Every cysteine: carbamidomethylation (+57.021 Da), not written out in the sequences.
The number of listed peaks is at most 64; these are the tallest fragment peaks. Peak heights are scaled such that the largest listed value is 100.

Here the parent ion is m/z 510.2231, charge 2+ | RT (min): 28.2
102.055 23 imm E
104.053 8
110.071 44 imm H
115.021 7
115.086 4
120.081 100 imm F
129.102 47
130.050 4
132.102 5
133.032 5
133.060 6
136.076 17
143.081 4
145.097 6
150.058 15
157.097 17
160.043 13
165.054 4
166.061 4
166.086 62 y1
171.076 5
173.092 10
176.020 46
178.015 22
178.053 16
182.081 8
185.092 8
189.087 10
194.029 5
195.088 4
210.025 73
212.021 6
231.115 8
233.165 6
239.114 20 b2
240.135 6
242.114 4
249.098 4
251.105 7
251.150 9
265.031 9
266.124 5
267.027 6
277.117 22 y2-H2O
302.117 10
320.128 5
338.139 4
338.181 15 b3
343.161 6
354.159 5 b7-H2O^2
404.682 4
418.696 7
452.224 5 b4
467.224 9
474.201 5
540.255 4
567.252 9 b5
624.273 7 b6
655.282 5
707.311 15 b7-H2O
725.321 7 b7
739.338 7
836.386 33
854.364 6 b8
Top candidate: THVNDGTEF
P(correct): 0.99
Molecular formula: C43H62N12O17 | Precursor error: -3.9 ppm | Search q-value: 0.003 | Organism: Homo sapiens | Precursor neutral mass: 1018.432 Da | Cleavage: one end was not made by the enzyme | Residues whose order the peaks leave open: T1-H2

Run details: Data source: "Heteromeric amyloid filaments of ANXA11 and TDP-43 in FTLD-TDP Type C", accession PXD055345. This sample is of Homo sapiens origin. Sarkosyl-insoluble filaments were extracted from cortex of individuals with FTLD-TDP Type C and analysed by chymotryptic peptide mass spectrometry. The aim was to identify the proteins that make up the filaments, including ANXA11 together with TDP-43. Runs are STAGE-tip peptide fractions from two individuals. Conditions of this sample: material: prefrontal cortex, sarkosyl-insoluble filament extract; clinical group: FTLD-TDP type C; extract: sarkosyl-insoluble, chymotrypsin digest; fraction: 1. Proteolytic enzyme: chymotrypsin. Tandem mass spectra were obtained on Q Exactive Plus by means of HCD fragmentation.